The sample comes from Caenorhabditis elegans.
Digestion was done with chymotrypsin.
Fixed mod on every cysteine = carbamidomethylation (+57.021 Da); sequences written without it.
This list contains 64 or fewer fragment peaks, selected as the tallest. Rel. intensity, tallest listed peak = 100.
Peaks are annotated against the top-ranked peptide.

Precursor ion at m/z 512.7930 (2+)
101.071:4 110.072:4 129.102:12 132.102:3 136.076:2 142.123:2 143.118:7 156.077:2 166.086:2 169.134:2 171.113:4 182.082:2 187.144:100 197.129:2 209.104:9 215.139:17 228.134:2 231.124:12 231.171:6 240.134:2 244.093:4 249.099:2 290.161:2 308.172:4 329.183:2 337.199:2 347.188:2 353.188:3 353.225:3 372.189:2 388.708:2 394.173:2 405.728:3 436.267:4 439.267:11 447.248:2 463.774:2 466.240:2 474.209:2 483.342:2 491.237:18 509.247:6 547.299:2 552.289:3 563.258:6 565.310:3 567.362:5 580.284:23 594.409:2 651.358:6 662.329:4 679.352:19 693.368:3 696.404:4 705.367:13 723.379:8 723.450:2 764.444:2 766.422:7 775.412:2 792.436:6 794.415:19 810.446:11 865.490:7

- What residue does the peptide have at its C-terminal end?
  Leucine or isoleucine, written L/I.

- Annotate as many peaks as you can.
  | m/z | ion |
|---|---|
| 110.072 | immonium H |
| 132.102 | y1 |
| 143.118 | internal AV-CO |
| 171.113 | internal AV |
| 187.144 | a2 |
| 197.129 | b2-H2O |
| 209.104 | internal HA |
| 215.139 | b2 |
| 228.134 | internal LN |
| 231.171 | y2 |
| 244.093 | internal NE |
| 308.172 | internal HAV |
| 329.183 | b3 |
| 337.199 | internal KHA |
| 353.188 | b6-H2O^2+ |
| 372.189 | internal NEK |
| 388.708 | b7-H2O^2+ |
| 405.728 | y7^2+ |
| 436.267 | internal KHAV |
| 439.267 | y4 |
| 447.248 | b8^2+ |
| 466.240 | internal EKHA |
| 509.247 | internal NEKH |
| 567.362 | y5 |
| 696.404 | y6 |
| 705.367 | b6-H2O |
| 723.379 | b6 |
| 766.422 | a7 |
| 792.436 | y7-H2O |
| 794.415 | b7 |
| 810.446 | y7 |

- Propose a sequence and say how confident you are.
  TLNEKHAVL, 99%

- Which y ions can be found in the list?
  y1, y2, y4, y5, y6 and y7.

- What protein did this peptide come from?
  Bifunctional glyoxylate cycle protein (icl-1, Q10663), residues 590 to 598.